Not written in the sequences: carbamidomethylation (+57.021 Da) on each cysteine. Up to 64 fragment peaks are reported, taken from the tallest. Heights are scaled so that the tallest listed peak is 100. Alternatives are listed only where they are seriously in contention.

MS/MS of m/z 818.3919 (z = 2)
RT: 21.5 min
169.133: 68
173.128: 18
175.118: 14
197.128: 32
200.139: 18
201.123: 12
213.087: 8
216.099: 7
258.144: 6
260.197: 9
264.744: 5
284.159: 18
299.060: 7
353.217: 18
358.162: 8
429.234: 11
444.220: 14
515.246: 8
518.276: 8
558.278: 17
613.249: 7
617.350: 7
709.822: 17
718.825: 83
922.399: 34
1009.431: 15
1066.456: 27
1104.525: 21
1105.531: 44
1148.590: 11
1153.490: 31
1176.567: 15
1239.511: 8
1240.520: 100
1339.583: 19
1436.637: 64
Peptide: AKPVSSGSPW(diox)YGPDR, fairly confident
Modified residues: dioxidation on W10
Error: +0.2 ppm
Order taken from the database: A1-K2, P9-W10, G12-D14
Explained peaks: y11 (1240.52) | y13^2 (718.83) | int. PV-CO (169.13) | y13 (1436.64) | y7 (922.40) | int. PV (197.13) | y10 (1153.49) | y9 (1066.46) | y12 (1339.58) | int. PVS (284.16) | b2 (200.14) | y13-H2O^2 (709.82) | y8 (1009.43) | y4 (444.22) | y1 (175.12) | b10^2 (515.25) | int. PD (213.09)

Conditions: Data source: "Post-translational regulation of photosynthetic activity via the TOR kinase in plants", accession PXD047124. The biological source of the sample is Nicotiana benthamiana. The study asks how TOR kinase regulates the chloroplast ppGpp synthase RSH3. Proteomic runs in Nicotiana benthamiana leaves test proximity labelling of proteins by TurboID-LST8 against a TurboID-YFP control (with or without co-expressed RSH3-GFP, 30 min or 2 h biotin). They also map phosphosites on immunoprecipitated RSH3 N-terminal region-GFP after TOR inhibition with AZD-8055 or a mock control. Protein digestion was performed with trypsin. Instrument used: Q Exactive. Fragmentation used: HCD.